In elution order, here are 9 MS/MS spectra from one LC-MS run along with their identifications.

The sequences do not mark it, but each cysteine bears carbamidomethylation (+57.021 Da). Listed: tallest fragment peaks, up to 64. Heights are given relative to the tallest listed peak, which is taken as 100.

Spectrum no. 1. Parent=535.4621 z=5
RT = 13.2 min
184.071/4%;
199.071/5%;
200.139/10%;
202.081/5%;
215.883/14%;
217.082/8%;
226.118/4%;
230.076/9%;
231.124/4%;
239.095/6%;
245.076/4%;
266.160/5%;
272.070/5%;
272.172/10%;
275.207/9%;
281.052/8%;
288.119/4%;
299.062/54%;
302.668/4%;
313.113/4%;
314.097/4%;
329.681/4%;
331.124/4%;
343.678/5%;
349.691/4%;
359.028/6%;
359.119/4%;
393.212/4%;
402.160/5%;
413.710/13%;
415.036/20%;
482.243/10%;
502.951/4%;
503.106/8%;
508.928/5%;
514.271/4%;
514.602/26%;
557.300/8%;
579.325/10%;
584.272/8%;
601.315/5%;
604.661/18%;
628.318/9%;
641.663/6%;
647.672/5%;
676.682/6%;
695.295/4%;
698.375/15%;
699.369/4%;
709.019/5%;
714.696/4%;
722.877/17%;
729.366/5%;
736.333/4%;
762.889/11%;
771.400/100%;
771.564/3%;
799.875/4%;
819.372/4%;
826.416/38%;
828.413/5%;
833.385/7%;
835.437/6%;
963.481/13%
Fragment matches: y2 +PR (272.172) | y4 +NQ (514.271) | y5 +N (628.318) | y6 +T (729.366) | y7 +P (826.416) | y7^2+ (413.710) | y8 +H (963.481) | y8^2+ (482.243) | y12^2+ (722.877) | y13^2+ +P (771.400) | y13^3+ (514.602) | y14^2+ +K (835.437) | y14^3+ (557.300) | y16^3+ +AA (604.661) | y17^3+ +E (647.672) | y18^3+ +S (676.682) | y19^3+ +N (714.696) | b4 (402.160) | b23^3+ (833.385) | y10-H2O^2+ (601.315) | y13-NH3^2+ (762.889) | int NS-H2O (184.071) | int SE-H2O (199.071) | int AK (200.139) | int NS (202.081) | int SE (217.082) | int PQ (226.118) | int ND (230.076) | int DE (245.076) | int KH (266.160) | int SEA (288.119) | int TND-H2O (313.113) | int TND (331.124) | int NDE (359.119) | int PPQQK (579.325)
Putative IDs:
- ATNDENSEAAKPPQQKHPTNNQPR as its M+1 isotope | 98%
Modified residues: none
Elemental formula: C109H174N38O41
Monoisotopic mass: 2671.2699 Da

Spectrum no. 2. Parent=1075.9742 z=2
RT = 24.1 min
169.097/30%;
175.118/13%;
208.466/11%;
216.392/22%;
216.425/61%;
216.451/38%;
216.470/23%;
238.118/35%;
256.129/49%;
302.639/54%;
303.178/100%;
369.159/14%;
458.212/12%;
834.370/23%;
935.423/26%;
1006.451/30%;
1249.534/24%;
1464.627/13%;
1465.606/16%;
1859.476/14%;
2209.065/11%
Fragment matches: y1 +R (175.118) | y2 +Q (303.178) | y8 (834.370) | y9 +T (935.423) | y10 +A (1006.451) | y13 +GDA (1249.534) | y15 +NT (1464.627) | int PAS-H2O (238.118) | int PAS (256.129)
Putative IDs:
- DLPASMANTGDAATSSANGDQR as its M+1 isotope | 90%
Modified residues: none
Elemental formula: C83H136N28O37S
Monoisotopic mass: 2148.9342 Da

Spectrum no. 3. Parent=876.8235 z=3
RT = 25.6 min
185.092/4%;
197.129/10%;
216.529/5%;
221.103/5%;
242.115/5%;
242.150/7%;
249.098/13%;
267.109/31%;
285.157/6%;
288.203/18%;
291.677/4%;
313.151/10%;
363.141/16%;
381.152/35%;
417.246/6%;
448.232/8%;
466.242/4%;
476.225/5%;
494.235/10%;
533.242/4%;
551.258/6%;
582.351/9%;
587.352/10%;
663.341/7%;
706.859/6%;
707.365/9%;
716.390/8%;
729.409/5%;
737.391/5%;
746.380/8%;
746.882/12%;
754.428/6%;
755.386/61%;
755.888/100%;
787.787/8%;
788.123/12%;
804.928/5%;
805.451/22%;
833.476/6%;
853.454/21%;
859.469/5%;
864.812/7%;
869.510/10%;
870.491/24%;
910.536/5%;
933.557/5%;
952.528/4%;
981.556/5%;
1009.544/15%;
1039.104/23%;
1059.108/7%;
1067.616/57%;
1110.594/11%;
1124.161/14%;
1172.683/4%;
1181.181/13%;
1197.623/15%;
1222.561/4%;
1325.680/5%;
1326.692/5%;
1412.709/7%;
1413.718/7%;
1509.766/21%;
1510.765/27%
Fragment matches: y5 (582.351) | y5^2+ (291.677) | y7 +TA (754.428) | y10 +AGV (981.556) | y17^2+ (869.510) | y18^2+ +K (933.557) | y20^2+ +PN (1039.104) | y21^2+ +G (1067.616) | y22^2+ +I (1124.161) | y23^2+ +N (1181.181) | y23^3+ (787.787) | y24^3+ +H (833.476) | b2 +EH (267.109) | b3 +N (381.152) | b4 +I (494.235) | b5 +G (551.258) | b16^2+ (859.469) | y21-NH3^2+ (1059.108) | b2-H2O (249.098) | b3-H2O (363.141) | b4-H2O (476.225) | b5-H2O (533.242) | a4 (466.242) | p-H2O^3+ (870.491) | int PV (197.129) | int NIG (285.157) | y23^3+ isotope (788.123)
Putative IDs:
- EHNIGPNKKPVVSFVAGVTAPPGRR as its M+1 isotope | 90%
Modified residues: none
Elemental formula: C117H191N37O32
Monoisotopic mass: 2626.4456 Da

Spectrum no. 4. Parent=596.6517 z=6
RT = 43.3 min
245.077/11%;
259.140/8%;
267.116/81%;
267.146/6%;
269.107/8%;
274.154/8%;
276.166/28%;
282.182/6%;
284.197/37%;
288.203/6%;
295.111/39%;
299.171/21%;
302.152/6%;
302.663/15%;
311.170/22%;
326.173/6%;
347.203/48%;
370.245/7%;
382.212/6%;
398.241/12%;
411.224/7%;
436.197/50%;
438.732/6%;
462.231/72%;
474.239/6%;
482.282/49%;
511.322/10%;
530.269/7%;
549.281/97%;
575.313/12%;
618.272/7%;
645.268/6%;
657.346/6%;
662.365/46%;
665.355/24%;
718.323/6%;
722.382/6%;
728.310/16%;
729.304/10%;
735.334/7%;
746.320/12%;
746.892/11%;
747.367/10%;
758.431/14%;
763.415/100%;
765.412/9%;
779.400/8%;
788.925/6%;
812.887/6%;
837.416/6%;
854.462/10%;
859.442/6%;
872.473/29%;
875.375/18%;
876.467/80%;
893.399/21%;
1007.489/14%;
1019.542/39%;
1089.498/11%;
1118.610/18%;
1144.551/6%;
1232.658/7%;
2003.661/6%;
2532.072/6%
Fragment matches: y2 +TR (276.166) | y3 +A (347.203) | y4 +D (462.231) | y5 +L (575.313) | y6 +F (722.382) | y7 +G (779.400) | y8^2+ +P (438.732) | y9 +M (1007.489) | y10 +H (1144.551) | y14^2+ (812.887) | b3 +VIA (284.197) | b5 +IN (511.322) | b8 +VED (854.462) | y2-NH3 (259.140) | b11-NH3 (1118.610) | int PLA (282.182) | int AIN (299.171) | int DPL (326.173) | int AINV (398.241) | int PLAE (411.224)
Putative IDs:
- VIAINVEDPLAEKLSDIKDVEHHMPGFLDATR as its M+2 isotope | 90%
Modified residues: none
Elemental formula: C158H254N42O50S
Monoisotopic mass: 3571.8345 Da

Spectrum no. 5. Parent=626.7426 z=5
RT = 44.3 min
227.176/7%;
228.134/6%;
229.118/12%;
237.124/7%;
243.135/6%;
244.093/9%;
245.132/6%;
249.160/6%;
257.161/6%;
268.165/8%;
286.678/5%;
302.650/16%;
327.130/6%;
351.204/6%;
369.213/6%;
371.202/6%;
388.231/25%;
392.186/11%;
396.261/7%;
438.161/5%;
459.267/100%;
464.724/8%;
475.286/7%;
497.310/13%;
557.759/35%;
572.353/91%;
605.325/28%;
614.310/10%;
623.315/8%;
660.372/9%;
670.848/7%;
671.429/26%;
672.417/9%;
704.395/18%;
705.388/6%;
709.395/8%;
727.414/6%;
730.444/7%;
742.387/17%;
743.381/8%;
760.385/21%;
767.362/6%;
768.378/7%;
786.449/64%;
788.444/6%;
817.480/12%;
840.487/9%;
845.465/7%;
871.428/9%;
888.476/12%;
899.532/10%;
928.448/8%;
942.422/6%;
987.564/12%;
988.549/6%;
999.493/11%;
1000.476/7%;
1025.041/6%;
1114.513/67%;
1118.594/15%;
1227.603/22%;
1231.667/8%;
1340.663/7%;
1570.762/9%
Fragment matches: y3 +NVR (388.231) | y4 +A (459.267) | y5 +I (572.353) | y5^2+ (286.678) | y6 +V (671.429) | y7 +D (786.449) | y8 +L (899.532) | b7 (742.387) | b8 +E (871.428) | b9 +G (928.448) | b9^2+ (464.724) | b10 +A (999.493) | b11 +D (1114.513) | b11^2+ (557.759) | b12 +I (1227.603) | b12^2+ (614.310) | b13 +I (1340.663) | b13^2+ (670.848) | y2-NH3 (257.161) | y3-NH3 (371.202) | b3-H2O (268.165) | b20-H2O^2+ (1025.041) | int II (227.176) | int DI (229.118) | int NE (244.093) | int IM (245.132) | int PGIT (369.213) | int KPGI (396.261)
Putative IDs:
- TAIRDANEGADIIMVKPGITYLDVIANVR as its M+1 isotope | 99%
Modified residues: none
Elemental formula: C137H230N38O43S
Monoisotopic mass: 3127.6700 Da

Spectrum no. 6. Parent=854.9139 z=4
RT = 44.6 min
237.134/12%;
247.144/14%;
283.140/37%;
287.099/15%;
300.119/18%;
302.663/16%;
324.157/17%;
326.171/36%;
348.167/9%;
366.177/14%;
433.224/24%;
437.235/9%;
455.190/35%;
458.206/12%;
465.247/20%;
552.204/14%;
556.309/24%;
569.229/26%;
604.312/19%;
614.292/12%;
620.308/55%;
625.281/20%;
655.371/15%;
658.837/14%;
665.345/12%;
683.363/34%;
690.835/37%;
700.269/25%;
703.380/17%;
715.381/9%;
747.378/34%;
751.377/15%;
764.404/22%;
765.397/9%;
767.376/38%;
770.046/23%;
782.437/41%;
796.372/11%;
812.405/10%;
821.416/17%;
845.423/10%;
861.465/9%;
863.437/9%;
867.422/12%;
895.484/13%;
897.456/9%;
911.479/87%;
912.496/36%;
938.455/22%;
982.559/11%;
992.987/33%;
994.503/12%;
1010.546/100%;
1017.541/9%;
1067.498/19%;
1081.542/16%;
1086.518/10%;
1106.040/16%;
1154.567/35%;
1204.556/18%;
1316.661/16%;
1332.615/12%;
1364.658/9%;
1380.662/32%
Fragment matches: y5 (620.308) | y6 +F (767.376) | y8 +WK (1081.542) | y11 +PSD (1380.662) | y11^2+ (690.835) | y12^2+ +L (747.378) | b2 +VF (247.144) | b3 +W (433.224) | b5 +IH (683.363) | b6 +V (782.437) | b7 +E (911.479) | b8 +V (1010.546) | y5-CH4SO (556.309) | y6-CH4SO (703.380) | y11-CH4SO (1316.661) | y11-CH4SO^2+ (658.837) | y12-CH4SO^2+ (715.381) | y13-NH3^2+ (796.372) | a5 (655.371) | int PGQ (283.140) | int GDN (287.099) | int PSD (300.119) | int EVP (326.171) | int HVE-H2O (348.167) | int HVE (366.177) | int PGQGD (455.190) | int HVEV (465.247) | int PGQGDN (569.229) | int PSDWK (614.292) | int PDLPSD (625.281)
Putative IDs:
- VFWIHVEVPGQGDNMPDLPSDWKFPTM(+15.99)QK as its M+2 isotope | 85%
- something else | 15%
Modified residues: oxidation on M27
Elemental formula: C157H228N38O44S2
Monoisotopic mass: 3413.6213 Da

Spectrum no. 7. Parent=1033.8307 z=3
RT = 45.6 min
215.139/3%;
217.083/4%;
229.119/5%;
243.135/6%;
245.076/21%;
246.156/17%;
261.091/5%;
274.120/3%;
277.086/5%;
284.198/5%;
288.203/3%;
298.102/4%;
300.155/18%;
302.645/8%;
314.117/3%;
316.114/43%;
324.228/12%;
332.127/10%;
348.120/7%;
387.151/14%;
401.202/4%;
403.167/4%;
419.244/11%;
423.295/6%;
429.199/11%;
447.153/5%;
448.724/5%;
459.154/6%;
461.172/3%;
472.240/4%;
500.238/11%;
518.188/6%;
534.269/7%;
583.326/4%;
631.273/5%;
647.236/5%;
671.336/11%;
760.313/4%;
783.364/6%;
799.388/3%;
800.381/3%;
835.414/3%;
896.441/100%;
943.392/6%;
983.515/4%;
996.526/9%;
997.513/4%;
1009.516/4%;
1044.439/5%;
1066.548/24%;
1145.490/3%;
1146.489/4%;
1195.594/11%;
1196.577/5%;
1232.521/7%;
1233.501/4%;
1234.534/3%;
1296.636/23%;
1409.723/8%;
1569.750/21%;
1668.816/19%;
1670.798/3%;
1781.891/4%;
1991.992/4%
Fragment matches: y2 +IR (288.203) | y3 +M (419.244) | y4 +D (534.269) | y5 +H (671.336) | y6 +Q (799.388) | y7 +P (896.441) | y7^2+ (448.724) | y8 +I (1009.516) | y9 +G (1066.548) | y10 +E (1195.594) | y11 +T (1296.636) | y12 +I (1409.723) | y13 +C (1569.750) | y14 +V (1668.816) | y15 +I (1781.891) | y17^2+ +PL (996.526) | b3 +AID (300.155) | b4 +E (429.199) | b5 +A (500.238) | b6 +M (631.273) | b7 +E (760.313) | a4 (401.202) | a5 (472.240) | int IT (215.139) | int DE-CO (217.083) | int ID (229.119) | int DE (245.076) | int ME (261.091) | int CI (274.120) | int EM(+15.99) (277.086) | int DEA-H2O (298.102) | int EAM-H2O (314.117) | int DEA (316.114) | int PLI (324.228) | int EAM (332.127) | int AEM(+15.99) (348.120) | int AMEA (403.167) | int PLIV (423.295) | int DEAM (447.153) | int EAME (461.172) | int PLIVC (583.326)
Putative IDs:
- AIDEAMEAEM(+15.99)PLIVCITEGIPQHDMIR as its M+1 isotope | 95%
Modified residues: oxidation on M10
Elemental formula: C131H216N34O44S4
Monoisotopic mass: 3097.4593 Da

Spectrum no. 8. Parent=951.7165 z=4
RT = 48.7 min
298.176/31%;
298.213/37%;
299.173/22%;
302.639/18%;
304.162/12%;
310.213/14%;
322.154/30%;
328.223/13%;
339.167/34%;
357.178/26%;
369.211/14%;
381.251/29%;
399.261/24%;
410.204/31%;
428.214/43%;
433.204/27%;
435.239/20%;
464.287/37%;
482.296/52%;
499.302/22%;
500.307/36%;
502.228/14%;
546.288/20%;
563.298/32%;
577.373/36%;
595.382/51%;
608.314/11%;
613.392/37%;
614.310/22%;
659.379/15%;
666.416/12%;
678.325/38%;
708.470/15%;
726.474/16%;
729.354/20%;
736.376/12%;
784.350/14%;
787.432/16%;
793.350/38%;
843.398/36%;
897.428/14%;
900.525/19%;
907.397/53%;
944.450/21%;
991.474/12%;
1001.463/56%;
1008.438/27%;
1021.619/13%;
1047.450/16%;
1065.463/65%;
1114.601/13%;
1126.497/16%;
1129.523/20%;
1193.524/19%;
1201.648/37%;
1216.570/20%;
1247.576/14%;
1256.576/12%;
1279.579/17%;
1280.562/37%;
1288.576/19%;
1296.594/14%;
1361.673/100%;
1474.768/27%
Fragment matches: y2 +M(+15.99)R (322.154) | y3 +L (435.239) | y4 +Q (563.298) | y5 +D (678.325) | y6 +D (793.350) | y7 +N (907.397) | y8 +T (1008.438) | y9 +G (1065.463) | y11 +GA (1193.524) | y12 +S (1280.562) | y24^2+ (1288.576) | b3 +ALL (298.213) | b4 +T (399.261) | b5 +T (500.307) | b6 +L (613.392) | b7 +L (726.474) | y4-CH4SO (499.302) | y6-CH4SO (729.354) | y7-CH4SO (843.398) | y8-CH4SO (944.450) | y9-CH4SO (1001.463) | y9-H2O (1047.450) | y11-CH4SO (1129.523) | y24-CH4SO^2+ (1256.576) | y24-H2O^2+ (1279.579) | b4-H2O (381.251) | b5-H2O (482.296) | b6-H2O (595.382) | b7-H2O (708.470) | int LAN (299.173) | int LLT-H2O (310.213) | int LLT (328.223) | int DQL (357.178)
Putative IDs:
- ALLTTLLANTNTPMAFAEHLNDGLSGAGTNDDQLM(+15.99)R as its M+1 isotope | 85%
- something else | 15%
Modified residues: oxidation on M35
Elemental formula: C160H260N46O57S2
Monoisotopic mass: 3801.8302 Da

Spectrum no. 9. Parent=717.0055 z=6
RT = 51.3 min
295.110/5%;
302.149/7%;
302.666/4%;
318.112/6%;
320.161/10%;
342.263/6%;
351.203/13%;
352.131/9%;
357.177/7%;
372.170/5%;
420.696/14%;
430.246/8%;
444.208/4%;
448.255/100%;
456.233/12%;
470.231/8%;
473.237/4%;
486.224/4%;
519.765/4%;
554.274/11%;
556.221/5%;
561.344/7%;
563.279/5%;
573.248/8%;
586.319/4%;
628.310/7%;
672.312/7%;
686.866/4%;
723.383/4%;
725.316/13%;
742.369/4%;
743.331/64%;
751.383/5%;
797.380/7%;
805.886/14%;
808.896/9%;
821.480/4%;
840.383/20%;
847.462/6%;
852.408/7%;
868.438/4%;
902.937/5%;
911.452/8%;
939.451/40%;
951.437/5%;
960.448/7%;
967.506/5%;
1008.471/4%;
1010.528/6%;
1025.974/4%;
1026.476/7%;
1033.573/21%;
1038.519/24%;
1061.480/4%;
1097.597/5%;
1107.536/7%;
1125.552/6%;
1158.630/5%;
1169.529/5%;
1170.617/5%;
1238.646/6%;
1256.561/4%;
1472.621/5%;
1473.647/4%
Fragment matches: y3 +FGK (351.203) | y4 +P (448.255) | y5 +I (561.344) | y7 +FL (821.480) | y9 +PD (1033.573) | y10 +H (1170.617) | y12^2+ +AM (686.866) | y13^2+ +E (751.383) | y14^2+ +D (808.896) | y15^2+ +S (852.408) | y16^2+ +T (902.937) | y17^2+ +D (960.448) | y18^2+ +M (1025.974) | y19^2+ +A (1061.480) | b6 (628.310) | b7 +D (743.331) | b7^2+ (372.170) | b8 +P (840.383) | b8^2+ (420.696) | b9 +V (939.451) | b9^2+ (470.231) | b10 +V (1038.519) | b10^2+ (519.765) | b11 +S (1125.552) | b11^2+ (563.279) | b12 +L (1238.646) | b15^2+ +ENE (805.886) | y4-H2O (430.246) | y13-H2O^2+ (742.369) | y17-H2O^2+ (951.437) | b7-H2O (725.316) | b11-H2O (1107.536) | b11-H2O^2+ (554.274) | b15-NH3^2+ (797.380) | a9 (911.452) | a10 (1010.528) | int MY (295.110) | int PFG (302.149) | int AMD (318.112) | int YGV (320.161) | int MYG (352.131) | int LEN (357.177) | int SLEN (444.208) | int PDFL (473.237) | y18^2+ isotope (1026.476)
Putative IDs:
- AGIRDDDPVVSLENELMYGVAMDTSDEAMHPDFLIPFGK as its M+2 isotope | 95%
Modified residues: none
Elemental formula: C188H288N46O63S3
Monoisotopic mass: 4293.9908 Da

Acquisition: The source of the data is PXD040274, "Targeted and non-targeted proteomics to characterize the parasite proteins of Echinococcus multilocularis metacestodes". Derived from Echinococcus multilocularis. Sample details: material: metacestode vesicle tissue; method: nanoLC C18, Q Exactive, data-dependent label-free. Proteins were subjected to digestion with trypsin. How were the ions fragmented? By HCD.